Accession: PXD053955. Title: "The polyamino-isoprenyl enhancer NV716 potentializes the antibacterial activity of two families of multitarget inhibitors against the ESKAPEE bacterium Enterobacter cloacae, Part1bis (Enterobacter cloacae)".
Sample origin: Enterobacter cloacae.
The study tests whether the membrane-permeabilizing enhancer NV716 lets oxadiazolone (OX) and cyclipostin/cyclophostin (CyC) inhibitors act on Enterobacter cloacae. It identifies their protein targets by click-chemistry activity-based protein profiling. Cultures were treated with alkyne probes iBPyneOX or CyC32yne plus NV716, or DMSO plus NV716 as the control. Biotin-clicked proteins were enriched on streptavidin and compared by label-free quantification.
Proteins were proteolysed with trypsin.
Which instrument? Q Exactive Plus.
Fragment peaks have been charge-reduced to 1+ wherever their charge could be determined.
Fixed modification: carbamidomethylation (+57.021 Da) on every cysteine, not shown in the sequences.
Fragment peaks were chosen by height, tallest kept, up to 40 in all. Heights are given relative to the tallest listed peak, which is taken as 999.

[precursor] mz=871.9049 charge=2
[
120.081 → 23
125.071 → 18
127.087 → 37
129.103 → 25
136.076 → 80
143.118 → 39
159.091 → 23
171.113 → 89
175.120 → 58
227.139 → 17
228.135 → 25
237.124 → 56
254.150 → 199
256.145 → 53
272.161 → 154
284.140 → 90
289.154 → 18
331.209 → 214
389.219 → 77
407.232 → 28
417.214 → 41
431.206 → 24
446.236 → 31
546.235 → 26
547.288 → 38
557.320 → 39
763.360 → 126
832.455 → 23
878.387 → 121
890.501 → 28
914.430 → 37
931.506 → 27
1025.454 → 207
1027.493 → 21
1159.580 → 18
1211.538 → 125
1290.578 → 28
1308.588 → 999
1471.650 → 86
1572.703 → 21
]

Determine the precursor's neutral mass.
Using (m/z − 1.00728) × 2, the mass is 1741.795 Da.

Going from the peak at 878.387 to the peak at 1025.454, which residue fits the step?
The peaks are 147.067 apart, matching phenylalanine (F) with residue mass 147.068.

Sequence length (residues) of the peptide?
Residue count: 15.

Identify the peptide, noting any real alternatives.
VATYPWFDSETN[+0.9840]GVR
Chance of being right: 99%

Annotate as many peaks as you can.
{"120.08": "immonium F", "136.08": "immonium Y", "143.12": "a2+", "159.09": "immonium W", "171.11": "b2+", "175.12": "y1+", "254.15": "b3-H2O+", "256.15": "int. PW-CO", "272.16": "b3+", "284.14": "int. PW", "331.21": "y3+", "417.21": "b4-H2O+", "431.21": "int. PWF", "446.24": "y4+", "546.24": "int. PWFD", "547.29": "y5+", "763.36": "y7+", "878.39": "y8+", "1025.45": "y9+", "1211.54": "y10+", "1290.58": "y11-H2O+", "1308.59": "y11+", "1471.65": "y12+", "1572.70": "y13+"}

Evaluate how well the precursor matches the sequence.
The theoretical m/z is 871.9047, which gives an error of +0.3 ppm.

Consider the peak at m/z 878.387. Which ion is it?
The m/z 878.387 peak is y8+, meaning the last 8 residues (DSETNGVR), charge 1+.

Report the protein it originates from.
Aminotransferase (DA103_01740, A0A2T4Y5R9), residues 145 to 159 (shared; other genes: 4).

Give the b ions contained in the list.
b2 and b3.